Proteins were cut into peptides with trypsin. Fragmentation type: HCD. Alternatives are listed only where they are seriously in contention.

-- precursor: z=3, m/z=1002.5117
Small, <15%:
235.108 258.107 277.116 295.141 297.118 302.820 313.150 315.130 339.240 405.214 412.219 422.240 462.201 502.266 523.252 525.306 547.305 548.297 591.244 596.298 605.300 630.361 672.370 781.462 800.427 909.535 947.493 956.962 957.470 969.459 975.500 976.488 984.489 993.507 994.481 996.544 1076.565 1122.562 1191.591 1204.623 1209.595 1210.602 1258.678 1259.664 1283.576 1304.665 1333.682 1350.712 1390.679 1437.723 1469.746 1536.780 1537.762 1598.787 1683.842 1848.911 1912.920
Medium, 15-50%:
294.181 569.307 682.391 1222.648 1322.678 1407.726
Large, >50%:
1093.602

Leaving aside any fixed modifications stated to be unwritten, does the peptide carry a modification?
Reportable modification: yes; oxidation on M8.

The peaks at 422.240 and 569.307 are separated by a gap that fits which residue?
Here the gap is 147.067, a match for phenylalanine (F) with its residue mass of 147.068.

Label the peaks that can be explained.
294.18 -> y2, 422.24 -> y3, 569.31 -> y4, 682.39 -> y5, 781.46 -> y6, 996.54 -> y8, 1093.60 -> y9, 547.31 -> y9²⁺, 1222.65 -> y10, 1350.71 -> y11, 1407.73 -> y12, 1536.78 -> y13, 1683.84 -> y14, 235.11 -> b2, 502.27 -> b5, 630.36 -> b6, 975.50 -> b9, 1122.56 -> b10, 1209.60 -> b11, 605.30 -> b11²⁺, 1322.68 -> b12, 1469.75 -> b13, 1598.79 -> b14, 1912.92 -> b17, 956.96 -> b17²⁺, 405.21 -> y3-NH3, 1076.57 -> y9-NH3, 1204.62 -> y10-H2O, 1333.68 -> y11-NH3, 1191.59 -> b11-H2O, 596.30 -> b11-H2O²⁺, 1258.68 -> b12-CH4SO, 1304.67 -> b12-H2O, 1848.91 -> b17-CH4SO, 1210.60 -> b22-NH3²⁺, 258.11 -> internal QE, 277.12 -> internal FE, 295.14 -> internal PSQ-H2O, 297.12 -> internal EGQ-H2O, 313.15 -> internal PSQ, 315.13 -> internal EGQ, 339.24 -> internal PLK, 412.22 -> internal PSQV, 462.20 -> internal FEGQ, 525.31 -> internal PSQVI, 672.37 -> internal PSQVIF, 957.47 -> b17²⁺ iso1

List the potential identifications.
FSGPLKPM(ox)TFSIFEGQEPSQVIFQFK [99%]

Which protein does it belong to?
Cadherin-17 (Cdh17, Q9R100), residues 26 to 51.

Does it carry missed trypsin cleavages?
None present.